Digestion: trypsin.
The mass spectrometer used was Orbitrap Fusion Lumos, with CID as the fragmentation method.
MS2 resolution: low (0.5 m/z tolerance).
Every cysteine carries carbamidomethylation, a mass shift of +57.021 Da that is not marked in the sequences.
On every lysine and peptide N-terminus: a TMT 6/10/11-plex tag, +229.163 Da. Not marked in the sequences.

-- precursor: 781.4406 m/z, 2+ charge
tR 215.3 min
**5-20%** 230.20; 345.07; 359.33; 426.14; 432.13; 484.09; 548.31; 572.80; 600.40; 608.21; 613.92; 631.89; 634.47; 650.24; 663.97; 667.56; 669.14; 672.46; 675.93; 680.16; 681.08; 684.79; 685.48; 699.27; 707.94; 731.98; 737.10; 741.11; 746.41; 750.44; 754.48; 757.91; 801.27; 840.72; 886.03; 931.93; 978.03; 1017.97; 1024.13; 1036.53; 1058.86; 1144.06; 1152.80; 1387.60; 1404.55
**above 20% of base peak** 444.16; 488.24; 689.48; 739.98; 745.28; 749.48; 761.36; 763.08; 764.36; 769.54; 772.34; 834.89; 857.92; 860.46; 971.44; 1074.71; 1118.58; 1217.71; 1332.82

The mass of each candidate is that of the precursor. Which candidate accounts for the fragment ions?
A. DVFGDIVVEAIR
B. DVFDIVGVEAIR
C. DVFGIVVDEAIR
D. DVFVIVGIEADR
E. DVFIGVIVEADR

C, DVFGIVVDEAIR.

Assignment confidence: near certain, 99%
Matched peaks: 359.33 [y3] | 488.24 [y4] | 801.27 [y7] | 971.44 [y9] | 1118.58 [y10] | 1217.71 [y11] | 345.07 [b1] | 444.16 [b2] | 761.36 [b5] | 860.46 [b6] | 1074.71 [b8] | 1387.60 [b11] | 426.14 [b2-H2O] | 772.34 [prec-H2O++]